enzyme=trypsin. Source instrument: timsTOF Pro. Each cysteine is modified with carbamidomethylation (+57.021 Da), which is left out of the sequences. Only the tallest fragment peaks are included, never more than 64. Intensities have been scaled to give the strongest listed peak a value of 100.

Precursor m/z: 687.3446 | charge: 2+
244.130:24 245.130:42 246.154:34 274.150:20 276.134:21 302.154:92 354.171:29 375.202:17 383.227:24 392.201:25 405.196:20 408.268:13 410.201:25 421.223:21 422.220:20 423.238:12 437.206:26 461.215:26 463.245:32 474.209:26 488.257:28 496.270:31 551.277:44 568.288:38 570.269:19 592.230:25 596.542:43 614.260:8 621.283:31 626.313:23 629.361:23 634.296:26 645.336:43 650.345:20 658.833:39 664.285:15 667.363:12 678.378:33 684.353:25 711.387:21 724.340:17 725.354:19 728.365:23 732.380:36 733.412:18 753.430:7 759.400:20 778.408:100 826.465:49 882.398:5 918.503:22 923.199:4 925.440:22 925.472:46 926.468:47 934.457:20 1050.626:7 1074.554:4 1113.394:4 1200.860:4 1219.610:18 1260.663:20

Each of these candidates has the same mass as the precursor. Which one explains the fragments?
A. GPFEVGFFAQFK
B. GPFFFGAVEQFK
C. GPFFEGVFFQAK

Selected: B, GPFFFGAVEQFK.

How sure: 99%
Interpreted peaks:
551.277,y4
650.345,y5
778.408,y7
925.472,y8
463.245,y8^2
1219.610,y10
658.833,y11^2
302.154,b3
724.340,b7
934.457,b9-H2O
274.150,a3
276.134,int. FGA
375.202,int. FGAV
926.468,y8 13C